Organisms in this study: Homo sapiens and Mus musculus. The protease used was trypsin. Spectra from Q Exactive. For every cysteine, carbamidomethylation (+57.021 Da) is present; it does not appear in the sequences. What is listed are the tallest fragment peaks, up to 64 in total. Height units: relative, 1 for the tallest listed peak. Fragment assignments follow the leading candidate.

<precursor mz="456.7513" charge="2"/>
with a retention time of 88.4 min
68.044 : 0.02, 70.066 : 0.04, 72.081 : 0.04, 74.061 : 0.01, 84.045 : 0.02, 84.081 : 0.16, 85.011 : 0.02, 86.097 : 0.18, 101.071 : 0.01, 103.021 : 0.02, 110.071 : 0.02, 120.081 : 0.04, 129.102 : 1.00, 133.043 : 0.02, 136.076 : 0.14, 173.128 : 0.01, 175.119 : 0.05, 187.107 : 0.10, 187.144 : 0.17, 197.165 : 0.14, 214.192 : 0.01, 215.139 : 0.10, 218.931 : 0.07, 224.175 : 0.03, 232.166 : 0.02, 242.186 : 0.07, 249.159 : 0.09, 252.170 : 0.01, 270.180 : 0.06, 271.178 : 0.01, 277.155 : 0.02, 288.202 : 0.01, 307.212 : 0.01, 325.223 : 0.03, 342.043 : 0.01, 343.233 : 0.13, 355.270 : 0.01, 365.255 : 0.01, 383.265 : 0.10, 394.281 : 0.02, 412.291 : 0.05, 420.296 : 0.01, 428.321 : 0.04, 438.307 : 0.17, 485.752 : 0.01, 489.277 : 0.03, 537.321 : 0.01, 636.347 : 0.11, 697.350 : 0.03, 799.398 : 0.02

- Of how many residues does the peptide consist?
  Residue count: 7.

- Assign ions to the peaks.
  175.12  y1
288.20  y2
489.28  y4
636.35  y5
277.16  b2
271.18  y2-NH3
249.16  a2
86.10  imm L/I
120.08  imm F
136.08  imm Y

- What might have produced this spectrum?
  LYFNSLR [99%]

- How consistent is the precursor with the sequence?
  The error is +1.7 ppm relative to the theoretical m/z of 456.7505.

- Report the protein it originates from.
  [Pyruvate dehydrogenase [acetyl-transferring]]-phosphatase 1, mitochondrial (PDP1, Q9P0J1, Homo sapiens), residues 207 to 213; the same sequence is also encoded elsewhere (other genes: 1).